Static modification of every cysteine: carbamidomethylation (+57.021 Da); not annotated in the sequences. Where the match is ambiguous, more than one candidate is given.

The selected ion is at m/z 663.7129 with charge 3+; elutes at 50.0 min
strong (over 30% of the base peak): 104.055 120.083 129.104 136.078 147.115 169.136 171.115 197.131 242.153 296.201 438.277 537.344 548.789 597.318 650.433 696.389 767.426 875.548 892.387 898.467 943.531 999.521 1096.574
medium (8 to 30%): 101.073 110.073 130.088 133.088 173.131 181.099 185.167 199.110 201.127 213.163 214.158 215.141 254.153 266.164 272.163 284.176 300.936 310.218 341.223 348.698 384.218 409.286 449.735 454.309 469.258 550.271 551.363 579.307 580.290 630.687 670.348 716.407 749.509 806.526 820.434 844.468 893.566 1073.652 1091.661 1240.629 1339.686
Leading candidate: VPVIQIVGSPTMAVQNAHK (85%) / PVVIQIVGSPTMAVQNAHK (10%)
Mods: none; Formula: C88H149N25O25S; Bonds covered: 17 of 18; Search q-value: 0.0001; Order taken from the database: N16-A17
Peak identities (top candidate):
mz,ion
101.07,Q immonium
104.06,M immonium
110.07,H immonium
129.10,y1-H2O
130.09,y1-NH3
147.12,y1
169.14,a2
171.12,AV internal
181.10,PT-H2O internal
185.17,VI-CO internal
197.13,b2
199.11,PT internal
213.16,VI internal
214.16,IQ-CO internal
242.15,IQ internal
266.16,y2-H2O
284.18,y2
296.20,b3
310.22,PVI internal
341.22,VIQ internal
348.70,y6^2
384.22,y7^2
409.29,b4
438.28,PVIQ internal
449.74,y8^2
454.31,VIQI internal
469.26,y4
537.34,b5
548.79,y10^2
551.36,PVIQI internal
580.29,y5-NH3
597.32,y5
630.69,y18^3
650.43,b6
670.35,y13^2
696.39,y6
749.51,b7
767.43,y7
806.53,b8
875.55,b9-H2O
893.57,b9
898.47,y8
999.52,y9
1073.65,b11-H2O
1091.66,b11
1096.57,y10
1240.63,y12
1339.69,y13

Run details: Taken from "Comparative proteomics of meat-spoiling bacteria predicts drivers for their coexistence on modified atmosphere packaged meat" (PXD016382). Sample details: material: bacterial cells; medium: meat simulation medium; time: exponential growth phase. The proteins had been digested by trypsin. Setup: Q Exactive HF-X, HCD.